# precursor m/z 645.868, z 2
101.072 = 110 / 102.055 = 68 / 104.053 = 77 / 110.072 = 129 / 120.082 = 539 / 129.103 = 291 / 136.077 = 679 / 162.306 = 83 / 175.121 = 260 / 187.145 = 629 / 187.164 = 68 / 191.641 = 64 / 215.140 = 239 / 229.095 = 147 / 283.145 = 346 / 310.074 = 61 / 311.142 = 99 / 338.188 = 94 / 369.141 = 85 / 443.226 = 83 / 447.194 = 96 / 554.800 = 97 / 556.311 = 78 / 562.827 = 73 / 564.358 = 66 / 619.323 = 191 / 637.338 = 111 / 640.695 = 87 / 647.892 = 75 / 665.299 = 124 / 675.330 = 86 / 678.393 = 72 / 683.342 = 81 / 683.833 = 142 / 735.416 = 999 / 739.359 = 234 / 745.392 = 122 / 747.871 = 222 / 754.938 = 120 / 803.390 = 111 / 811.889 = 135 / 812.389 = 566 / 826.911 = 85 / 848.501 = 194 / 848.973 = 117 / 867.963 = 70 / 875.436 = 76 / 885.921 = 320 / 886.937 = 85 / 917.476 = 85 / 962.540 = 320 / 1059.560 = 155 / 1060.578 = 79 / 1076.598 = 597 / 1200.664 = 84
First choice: TLNNLGNLLYR
Conf.: 99%
Lower-ranked matches: none
Chemical formula: C57H95N17O17
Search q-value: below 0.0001
Protein: Uncharacterized protein (C3Y92_05655, A0A4P6HJV3)
Precursor neutral mass: 1289.721 Da
Matched peaks:
101.072 = 110 "?" / 102.055 = 68 "?" / 104.053 = 77 "?" / 110.072 = 129 "?" / 120.082 = 539 "?" / 129.103 = 291 "?" / 136.077 = 679 "Imm-Y" / 162.306 = 83 "?" / 175.121 = 260 "y1" / 187.145 = 629 "a2" / 187.164 = 68 "?" / 191.641 = 64 "?" / 215.140 = 239 "b2" / 229.095 = 147 "int. NN" / 283.145 = 346 "?" / 310.074 = 61 "?" / 311.142 = 99 "?" / 338.188 = 94 "y2" / 369.141 = 85 "?" / 443.226 = 83 "b4" / 447.194 = 96 "?" / 554.800 = 97 "?" / 556.311 = 78 "b5" / 562.827 = 73 "?" / 564.358 = 66 "y4" / 619.323 = 191 "?" / 637.338 = 111 "precursor-NH3²⁺" / 640.695 = 87 "?" / 647.892 = 75 "?" / 665.299 = 124 "?" / 675.330 = 86 "?" / 678.393 = 72 "y5" / 683.342 = 81 "?" / 683.833 = 142 "?" / 735.416 = 999 "y6" / 739.359 = 234 "?" / 745.392 = 122 "?" / 747.871 = 222 "?" / 754.938 = 120 "?" / 803.390 = 111 "?" / 811.889 = 135 "?" / 812.389 = 566 "?" / 826.911 = 85 "?" / 848.501 = 194 "y7" / 848.973 = 117 "?" / 867.963 = 70 "?" / 875.436 = 76 "?" / 885.921 = 320 "?" / 886.937 = 85 "?" / 917.476 = 85 "?" / 962.540 = 320 "y8" / 1059.560 = 155 "y9-NH3" / 1060.578 = 79 "?" / 1076.598 = 597 "y9" / 1200.664 = 84 "?"

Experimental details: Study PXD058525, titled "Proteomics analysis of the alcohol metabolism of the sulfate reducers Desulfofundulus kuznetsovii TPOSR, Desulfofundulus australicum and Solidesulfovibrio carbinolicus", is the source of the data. Digestion enzyme: trypsin. The peptide ions were fragmented by HCD; the mass spectrometer was Orbitrap Exploris 480.